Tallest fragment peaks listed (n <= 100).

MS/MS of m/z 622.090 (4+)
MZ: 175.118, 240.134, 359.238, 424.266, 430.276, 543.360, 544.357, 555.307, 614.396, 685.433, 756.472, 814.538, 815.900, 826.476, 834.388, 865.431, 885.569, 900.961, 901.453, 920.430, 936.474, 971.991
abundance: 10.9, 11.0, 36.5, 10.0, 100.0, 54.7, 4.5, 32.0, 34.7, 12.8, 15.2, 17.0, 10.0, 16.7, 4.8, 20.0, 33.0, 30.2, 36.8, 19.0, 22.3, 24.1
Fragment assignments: y1 +R at 175.118; y3 +IA at 359.238; y4 +A at 430.276; y5 +L at 543.360; y6 +A at 614.396; y7 +A at 685.433; y8 +A at 756.472; y16²⁺ at 826.476; b10 at 834.388; b17²⁺ at 815.900; b18²⁺ +V at 865.431; b19²⁺ +A at 900.961; b20²⁺ +A at 936.474; b21²⁺ +A at 971.991
Putative IDs:
#1 KGSASTSASGPEAIRETVAAALAIAR - 90%
Theoretical neutral mass: 2484.3296 Da | Intensity explained: 71% | Bonds covered: 9 of 25 | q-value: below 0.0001 | From protein: Regulatory protease (pmbA, Q88PA8) | Residues: 78-103 | Stretches of unproven order: K1-G10, P11-T17, I24-A25

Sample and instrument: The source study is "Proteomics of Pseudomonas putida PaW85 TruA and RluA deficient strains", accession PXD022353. Sample species: Pseudomonas putida KT2440. Conditions of this sample: strain: PaW85 (KT2440 isogenic); material: whole cells; genotype: truA deletion; medium: M9 glucose + casamino acids; time: mid-log phase. The sample was digested using trypsin. Instrument used: LTQ Orbitrap XL.